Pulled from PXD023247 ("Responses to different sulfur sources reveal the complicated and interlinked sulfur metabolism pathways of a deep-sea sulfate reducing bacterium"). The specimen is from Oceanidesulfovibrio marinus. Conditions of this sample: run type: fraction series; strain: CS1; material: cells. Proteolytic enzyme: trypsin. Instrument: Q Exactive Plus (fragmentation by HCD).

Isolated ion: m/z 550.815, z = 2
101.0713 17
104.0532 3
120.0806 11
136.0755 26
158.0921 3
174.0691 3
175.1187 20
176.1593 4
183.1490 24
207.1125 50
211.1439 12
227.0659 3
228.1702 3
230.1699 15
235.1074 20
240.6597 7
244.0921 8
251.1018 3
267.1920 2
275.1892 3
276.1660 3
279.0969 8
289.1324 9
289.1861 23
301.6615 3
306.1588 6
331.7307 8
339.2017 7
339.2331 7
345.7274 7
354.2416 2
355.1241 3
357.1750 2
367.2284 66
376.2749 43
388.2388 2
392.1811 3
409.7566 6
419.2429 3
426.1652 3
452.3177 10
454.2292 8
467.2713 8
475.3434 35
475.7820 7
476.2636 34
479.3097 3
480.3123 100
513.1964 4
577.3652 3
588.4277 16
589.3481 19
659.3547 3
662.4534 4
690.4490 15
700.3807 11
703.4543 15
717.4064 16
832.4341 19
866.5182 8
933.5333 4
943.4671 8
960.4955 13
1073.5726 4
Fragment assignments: 120.08 (Imm-F) | 136.08 (Imm-Y) | 207.11 (a2) | 230.17 (tag ion) | 235.11 (b2) | 376.27 (y1) | 392.18 (int. YDL) | 426.17 (int. FYD) | 475.34 (y2) | 513.20 (b4) | 588.43 (y3) | 703.45 (y4) | 866.52 (y5)
Best hit: SFYDLVK[+229.1629]
Match confidence: 99%
Also possible: -
Molecular formula: C50[13C]4H82N9[15N]O14
Calculated monoisotopic mass: 1099.6117 Da
Matched intensity: 30%
Bond coverage: 5 of 6
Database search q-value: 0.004
From protein: Beta sliding clamp (DQK91_03980, A0A6P1ZNG6)
Protein's organism: Oceanidesulfovibrio marinus
Neutral mass: 1099.615 Da
Residues whose order the peaks leave open: S1-F2